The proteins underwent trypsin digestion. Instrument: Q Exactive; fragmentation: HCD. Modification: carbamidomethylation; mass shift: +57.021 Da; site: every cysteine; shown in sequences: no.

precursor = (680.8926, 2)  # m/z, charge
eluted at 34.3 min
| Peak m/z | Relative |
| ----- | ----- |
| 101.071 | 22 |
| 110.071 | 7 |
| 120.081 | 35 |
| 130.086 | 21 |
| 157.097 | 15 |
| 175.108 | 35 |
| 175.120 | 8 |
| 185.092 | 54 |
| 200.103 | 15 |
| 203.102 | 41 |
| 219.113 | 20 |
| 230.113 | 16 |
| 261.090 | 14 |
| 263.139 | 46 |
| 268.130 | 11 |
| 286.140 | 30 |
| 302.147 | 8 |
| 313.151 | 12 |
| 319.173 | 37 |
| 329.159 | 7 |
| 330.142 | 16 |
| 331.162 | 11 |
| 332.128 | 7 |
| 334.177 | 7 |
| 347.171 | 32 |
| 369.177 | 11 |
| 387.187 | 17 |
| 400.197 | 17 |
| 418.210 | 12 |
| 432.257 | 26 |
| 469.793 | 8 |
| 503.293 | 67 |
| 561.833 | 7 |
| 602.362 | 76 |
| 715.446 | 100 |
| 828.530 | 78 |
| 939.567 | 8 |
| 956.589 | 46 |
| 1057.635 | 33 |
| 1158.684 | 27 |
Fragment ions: 101.071 immonium Q, 175.108 a2, 175.120 y1, 185.092 b2-H2O, 203.102 b2, 230.113 int(TQ), 286.140 b3-H2O, 302.147 y3-NH3, 313.151 int(TTQ-H2O), 319.173 y3, 331.162 int(TTQ), 387.187 b4-H2O, 432.257 y4, 469.793 y9-H2O²⁺, 503.293 y5, 602.362 y6, 715.446 y7, 828.530 y8, 939.567 y9-NH3, 956.589 y9, 1057.635 y10, 1158.684 y11
Sequences that fit: {"TTTTQLLVALGSR": "99%"}
Mods: none; Formula: C58H105N17O20; Calculated mass: 1359.7722 Da; Explained intensity: 72%; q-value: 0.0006; Neutral mass: 1359.771 Da; Order not fixed by the main ion series: G11-S12